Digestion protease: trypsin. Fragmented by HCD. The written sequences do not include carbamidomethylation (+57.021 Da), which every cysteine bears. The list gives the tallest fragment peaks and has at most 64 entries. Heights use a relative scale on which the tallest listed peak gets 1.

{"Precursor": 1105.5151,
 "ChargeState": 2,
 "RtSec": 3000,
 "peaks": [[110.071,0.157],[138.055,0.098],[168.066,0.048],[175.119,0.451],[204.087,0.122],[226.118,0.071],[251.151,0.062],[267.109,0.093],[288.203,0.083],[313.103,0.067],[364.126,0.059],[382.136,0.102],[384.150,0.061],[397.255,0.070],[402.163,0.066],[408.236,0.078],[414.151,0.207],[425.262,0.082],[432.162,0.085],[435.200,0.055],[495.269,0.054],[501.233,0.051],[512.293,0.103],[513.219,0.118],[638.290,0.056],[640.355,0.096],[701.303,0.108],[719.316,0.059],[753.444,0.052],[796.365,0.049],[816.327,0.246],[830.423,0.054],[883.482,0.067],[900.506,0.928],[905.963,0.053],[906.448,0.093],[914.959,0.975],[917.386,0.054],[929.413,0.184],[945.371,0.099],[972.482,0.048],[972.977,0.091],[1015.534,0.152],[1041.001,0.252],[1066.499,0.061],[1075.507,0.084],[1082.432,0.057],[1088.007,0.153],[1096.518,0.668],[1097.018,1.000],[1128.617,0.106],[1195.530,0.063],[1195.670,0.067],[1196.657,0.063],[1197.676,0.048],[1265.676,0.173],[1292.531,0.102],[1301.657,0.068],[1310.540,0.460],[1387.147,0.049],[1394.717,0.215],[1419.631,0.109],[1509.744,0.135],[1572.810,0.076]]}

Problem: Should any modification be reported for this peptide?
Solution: No modifications to list.

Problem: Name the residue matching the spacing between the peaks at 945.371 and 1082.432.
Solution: With a residue mass of 137.059, histidine (H) matches the gap of 137.061.

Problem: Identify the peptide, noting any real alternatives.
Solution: EHDYRDEHLDFIQSHLR
ID confidence: 0.90

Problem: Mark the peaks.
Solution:
1097.018  prec-NH3++
914.959  y14++
900.506  y7
1096.518  prec-H2O++
1310.540  b10
175.119  y1
1041.001  y16++
816.327  b6
1394.717  y11
1265.676  y10
110.071  imm(H)
1015.534  y8
1509.744  y12
701.303  b5
1128.617  y9
512.293  y4
382.136  b3
1292.531  b10-H2O
945.371  b7
640.355  y5
906.448  y14-NH3++
267.109  b2
288.203  y2
425.262  y3
408.236  y3-NH3
883.482  y7-NH3
251.151  int. HL
364.126  b3-H2O
1082.432  b8
435.200  int. DYR
495.269  y4-NH3
753.444  y6

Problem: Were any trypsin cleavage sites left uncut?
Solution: 1 left uncut: after R5.

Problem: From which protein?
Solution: Cytoplasmic dynein 1 light intermediate chain 2 (DYNC1LI2, O43237), residues 243 to 259.